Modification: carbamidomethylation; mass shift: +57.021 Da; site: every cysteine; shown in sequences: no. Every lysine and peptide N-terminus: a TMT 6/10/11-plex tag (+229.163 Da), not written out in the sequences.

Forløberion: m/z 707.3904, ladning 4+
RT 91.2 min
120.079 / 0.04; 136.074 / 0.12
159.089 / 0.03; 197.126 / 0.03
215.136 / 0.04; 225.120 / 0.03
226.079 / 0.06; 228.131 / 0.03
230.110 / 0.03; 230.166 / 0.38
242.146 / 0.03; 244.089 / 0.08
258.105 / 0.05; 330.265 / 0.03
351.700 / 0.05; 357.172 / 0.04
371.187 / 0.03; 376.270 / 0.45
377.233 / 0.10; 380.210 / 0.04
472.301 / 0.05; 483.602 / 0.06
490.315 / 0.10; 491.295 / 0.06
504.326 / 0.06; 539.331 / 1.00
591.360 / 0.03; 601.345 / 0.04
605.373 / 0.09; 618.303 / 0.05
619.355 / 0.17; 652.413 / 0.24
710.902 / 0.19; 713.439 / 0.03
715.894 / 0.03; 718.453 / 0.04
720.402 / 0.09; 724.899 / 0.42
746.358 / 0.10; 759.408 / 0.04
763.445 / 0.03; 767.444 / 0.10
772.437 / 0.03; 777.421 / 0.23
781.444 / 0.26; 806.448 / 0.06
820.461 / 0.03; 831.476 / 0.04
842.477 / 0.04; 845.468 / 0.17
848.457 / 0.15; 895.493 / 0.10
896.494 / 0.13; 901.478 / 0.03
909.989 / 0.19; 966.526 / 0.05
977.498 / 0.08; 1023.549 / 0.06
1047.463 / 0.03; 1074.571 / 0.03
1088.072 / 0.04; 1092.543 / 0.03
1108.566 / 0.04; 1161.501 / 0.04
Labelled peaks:
- 376.27: y1
- 539.33: y2
- 652.41: y3
- 895.49: y5
- 377.23: b1
- 490.32: b2
- 619.36: b3
- 720.40: b4
- 777.42: b5
- 848.46: b6
- 977.50: b7
- 724.90: b9++
- 781.44: b10++
- 845.47: b11++
- 909.99: b12++
- 966.53: b13++
- 1023.55: b14++
- 1088.07: b15++
- 763.45: y4-H2O
- 472.30: b2-H2O
- 601.35: b3-H2O
- 759.41: b5-H2O
- 715.89: b9-H2O++
- 772.44: b10-H2O++
- 901.48: b12-NH3++
- 591.36: a3
- 820.46: a6
- 226.08: int. EN-H2O
- 228.13: int. LN
- 230.11: int. TGA
- 242.15: int. IQ
- 244.09: int. EN
- 258.11: int. QE
- 357.17: int. ELN
- 371.19: int. IQE
- 713.44: int. NKIQ
- 120.08: imm. F
- 136.07: imm. Y
- 230.17: whole tag
Likeliest peptide: FLETGAENKIQELNEIYK
Confidence: 0.99
PTMs: only the fixed ones
Molecular formula: C120[13C]12H211N26[15N]3O38
Calculated monoisotopic mass: 2825.5783 Da
Error: -16.2 ppm
Matched intensity: 78%
Bonds covered: 16 of 17
Species: Mus musculus
Neutral mass: 2825.532 Da
Order not fixed by the main ion series: N8-K9
Probably mixed in: ICDQWDNLGALTQK/3 at m/z 707.37, with y2 504.33, y3 605.37, b3 618.30, y4 718.45, b4 746.36, b6 1047.46, b7 1161.50

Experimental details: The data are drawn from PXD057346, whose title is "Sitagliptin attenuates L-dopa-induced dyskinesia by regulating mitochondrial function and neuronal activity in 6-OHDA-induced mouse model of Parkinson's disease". The sample was sourced from Mus musculus. Sample conditions: run type: fraction series; material: striatum; mixed conditions: vehicle + L-dopa and sitagliptin + L-dopa; fraction: fraction 07. The proteins underwent trypsin digestion. Instrument = Orbitrap Exploris 240; fragmentation = HCD.